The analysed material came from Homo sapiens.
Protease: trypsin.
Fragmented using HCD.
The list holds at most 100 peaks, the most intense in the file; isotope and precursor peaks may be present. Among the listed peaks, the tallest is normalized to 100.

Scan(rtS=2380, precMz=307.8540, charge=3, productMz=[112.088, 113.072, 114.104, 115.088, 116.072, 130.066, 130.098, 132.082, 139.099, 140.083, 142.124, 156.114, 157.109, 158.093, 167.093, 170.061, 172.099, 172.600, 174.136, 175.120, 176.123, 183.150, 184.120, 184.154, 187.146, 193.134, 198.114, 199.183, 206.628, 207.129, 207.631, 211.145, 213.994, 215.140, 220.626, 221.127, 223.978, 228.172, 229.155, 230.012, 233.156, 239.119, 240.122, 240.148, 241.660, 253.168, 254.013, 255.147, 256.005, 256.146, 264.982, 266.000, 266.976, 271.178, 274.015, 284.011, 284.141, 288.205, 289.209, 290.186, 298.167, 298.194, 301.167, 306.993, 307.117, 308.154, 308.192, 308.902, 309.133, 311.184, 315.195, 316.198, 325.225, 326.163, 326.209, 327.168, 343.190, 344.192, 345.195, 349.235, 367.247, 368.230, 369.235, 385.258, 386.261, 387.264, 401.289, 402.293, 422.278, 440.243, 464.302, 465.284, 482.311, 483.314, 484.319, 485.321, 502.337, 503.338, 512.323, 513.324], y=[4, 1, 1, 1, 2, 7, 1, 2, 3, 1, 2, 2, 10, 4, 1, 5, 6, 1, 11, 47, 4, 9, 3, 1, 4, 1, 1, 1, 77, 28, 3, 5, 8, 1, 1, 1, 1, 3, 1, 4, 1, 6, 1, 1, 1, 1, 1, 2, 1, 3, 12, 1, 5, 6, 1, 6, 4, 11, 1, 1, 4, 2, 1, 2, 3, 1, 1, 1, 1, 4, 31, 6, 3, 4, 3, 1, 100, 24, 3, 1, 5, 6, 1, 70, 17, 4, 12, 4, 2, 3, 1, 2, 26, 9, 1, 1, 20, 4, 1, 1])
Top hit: RWPPPLR
Match confidence: 98%
Theoretical neutral mass: 920.5345 Da; Cleavages seen: 5 of 6; Organism: Homo sapiens; Order not fixed by the main ion series: R1-W2
Ions assigned: 175.120: y1, 288.205: y2, 385.258: y3, 193.134: y3^2, 482.311: y4, 241.660: y4^2, 290.186: y5^2, 343.190: b2, 172.099: b2^2, 440.243: b3, 220.626: b3^2, 157.109: y1-18, 158.093: y1-17, 271.178: y2-17, 367.247: y3-18, 368.230: y3-17, 464.302: y4-18, 465.284: y4-17, 326.163: b2-17, 315.195: a2, 183.150: int. PL-28, 211.145: int. PL, 256.146: int. WP-28, 284.141: int. WP, 112.088: imm. R-17, 172.600: b2^2 13C, 176.123: y1 13C, 184.154: int. PL-28 13C, 221.127: b3^2 13C, 289.209: y2 13C, 316.198: a2 13C, 327.168: b2-17 13C, 344.192: b2 13C, 345.195: b2 13C2, 369.235: y3-17 13C, 386.261: y3 13C, 387.264: y3 13C2, 483.314: y4 13C, 484.319: y4 13C2